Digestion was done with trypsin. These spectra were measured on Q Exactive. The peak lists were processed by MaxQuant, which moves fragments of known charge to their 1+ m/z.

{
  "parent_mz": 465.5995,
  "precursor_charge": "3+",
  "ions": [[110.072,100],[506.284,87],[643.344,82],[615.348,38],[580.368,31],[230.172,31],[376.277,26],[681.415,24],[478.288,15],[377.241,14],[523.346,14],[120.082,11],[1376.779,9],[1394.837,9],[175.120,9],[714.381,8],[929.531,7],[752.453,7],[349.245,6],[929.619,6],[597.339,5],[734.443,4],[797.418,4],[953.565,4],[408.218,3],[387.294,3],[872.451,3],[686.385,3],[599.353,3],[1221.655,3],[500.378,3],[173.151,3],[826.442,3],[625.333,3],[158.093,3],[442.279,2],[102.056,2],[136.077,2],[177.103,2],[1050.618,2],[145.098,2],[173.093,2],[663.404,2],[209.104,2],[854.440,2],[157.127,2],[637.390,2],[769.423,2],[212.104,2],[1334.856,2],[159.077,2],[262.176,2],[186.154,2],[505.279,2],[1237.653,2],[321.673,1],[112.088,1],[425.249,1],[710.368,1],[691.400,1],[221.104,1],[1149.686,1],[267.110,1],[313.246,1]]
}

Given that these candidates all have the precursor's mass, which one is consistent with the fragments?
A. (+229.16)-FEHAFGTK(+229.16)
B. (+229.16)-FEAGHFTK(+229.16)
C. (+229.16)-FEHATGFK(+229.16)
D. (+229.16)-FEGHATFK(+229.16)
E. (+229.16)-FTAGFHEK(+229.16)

Which one? C, (+229.16)-FEHATGFK(+229.16).

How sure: 0.99
Matched peaks: [(376.28, "y(1)"), (523.35, "y(2)"), (262.18, "y(2)++"), (580.37, "y(3)"), (681.42, "y(4)"), (752.45, "y(5)"), (377.24, "b(1)"), (506.28, "b(2)"), (643.34, "b(3)"), (714.38, "b(4)"), (408.22, "b(5)++"), (872.45, "b(6)"), (663.40, "y(4)-H2O"), (734.44, "y(5)-H2O"), (625.33, "b(3)-H2O"), (797.42, "b(5)-H2O"), (854.44, "b(6)-H2O"), (349.25, "a(1)"), (478.29, "a(2)"), (615.35, "a(3)"), (686.39, "a(4)"), (145.10, "int. AT-CO"), (159.08, "int. TG"), (173.09, "int. AT"), (209.10, "int. HA"), (267.11, "int. EH"), (102.06, "immonium E"), (110.07, "immonium H"), (120.08, "immonium F"), (230.17, "intact tag")]